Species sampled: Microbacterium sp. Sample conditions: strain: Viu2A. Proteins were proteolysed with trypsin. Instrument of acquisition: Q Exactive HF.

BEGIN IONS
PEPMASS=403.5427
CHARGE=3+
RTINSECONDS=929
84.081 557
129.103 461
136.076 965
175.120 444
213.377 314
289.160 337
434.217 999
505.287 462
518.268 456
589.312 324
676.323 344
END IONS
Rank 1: GRGYVSATQNR (confidence 0.99)
PTMs: none
Chemical formula: C49H81N19O17
Calculated monoisotopic mass: 1207.6058 Da
Matched intensity: 62%
Backbone bonds with an ion: 5 of 10
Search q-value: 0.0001
Measured neutral mass: 1207.606 Da
Stretches of unproven order: G1-Y4, V5-S6, T8-Q9
Marked peaks:
- 136.076: imm Y
- 175.120: y1
- 289.160: y2
- 434.217: b4
- 518.268: y4
- 589.312: y5